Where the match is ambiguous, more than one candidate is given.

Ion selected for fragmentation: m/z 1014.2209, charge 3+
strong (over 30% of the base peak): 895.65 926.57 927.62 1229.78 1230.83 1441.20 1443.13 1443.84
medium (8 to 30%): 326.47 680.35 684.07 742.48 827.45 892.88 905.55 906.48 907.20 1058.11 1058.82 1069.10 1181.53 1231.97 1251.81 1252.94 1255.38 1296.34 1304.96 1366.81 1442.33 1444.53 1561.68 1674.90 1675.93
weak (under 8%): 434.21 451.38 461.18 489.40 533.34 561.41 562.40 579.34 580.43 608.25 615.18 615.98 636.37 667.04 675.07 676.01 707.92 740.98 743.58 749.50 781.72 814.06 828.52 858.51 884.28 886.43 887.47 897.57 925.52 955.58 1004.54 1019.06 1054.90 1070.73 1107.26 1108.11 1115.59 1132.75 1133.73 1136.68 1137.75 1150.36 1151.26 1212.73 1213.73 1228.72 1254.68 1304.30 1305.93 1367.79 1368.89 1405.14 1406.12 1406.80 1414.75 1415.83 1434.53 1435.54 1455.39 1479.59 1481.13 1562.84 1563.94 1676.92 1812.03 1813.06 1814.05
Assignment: (+304.21)-EVFFVPLDYFLHPQVYYQK(+304.21), very high, 99%
Modified residues: a TMTpro tag on the N-terminus and a TMTpro tag on K19
Chemical formula: C138[13C]14H216N26[15N]4O35
Theoretical neutral mass: 3039.6395 Da
Intensity explained: 58%
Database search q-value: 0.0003
Protein match: Peroxisomal coenzyme A diphosphatase NUDT7 (Nudt7, Q99P30)
Residues: 143-161
Taxon: Mus musculus
Neutral mass: 3039.641 Da
Ion assignments: y1 at 451.38, y2 at 579.34, y3 at 742.48, y4 at 905.55, y5 at 1004.54, y6 at 1132.75, y7 at 1229.78, y8 at 1366.81, y8(2+) at 684.07, y10(2+) at 814.06, y11(2+) at 895.65, y14(2+) at 1058.11, y16(2+) at 1181.53, y17(2+) at 1254.68, y18(2+) at 1304.30, b1 at 434.21, b2 at 533.34, b3 at 680.35, b4 at 827.45, b5 at 926.57, b7 at 1136.68, b8 at 1251.81, b9 at 1414.75, b9(2+) at 707.92, b11 at 1674.90, b12 at 1812.03, b12(2+) at 906.48, b14(2+) at 1019.06, b16(2+) at 1150.36, y2-H2O at 561.41, y2-NH3 at 562.40, y6-NH3 at 1115.59, y7-NH3 at 1212.73, y3 isotope at 743.58, b4 isotope at 828.52, b5 isotope at 927.62, y6 isotope at 1133.73, b7 isotope at 1137.75, y7-NH3 isotope at 1213.73, y7 isotope at 1230.83, b8 isotope at 1252.94, y8 isotope at 1367.79, b11 isotope at 1675.93, b12 isotope at 1813.06

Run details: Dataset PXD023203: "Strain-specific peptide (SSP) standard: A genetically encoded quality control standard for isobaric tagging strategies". The sample originates from Mus musculus. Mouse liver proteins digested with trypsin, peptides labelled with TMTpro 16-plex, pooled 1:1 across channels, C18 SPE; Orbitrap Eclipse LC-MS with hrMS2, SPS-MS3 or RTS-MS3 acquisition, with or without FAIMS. Sample conditions: material: liver; mixed channels: liver from 8 mouse strains (129S1/SvImJ, A/J, C57BL/6J, CAST/EiJ, NOD/ShiLtJ, NZO/HlLtJ, PWK/PhJ, WSB/EiJ). Digestion of the proteins employed trypsin. Which instrument and fragmentation? Orbitrap Eclipse and CID. Fragment m/z values are accurate only to about 0.5.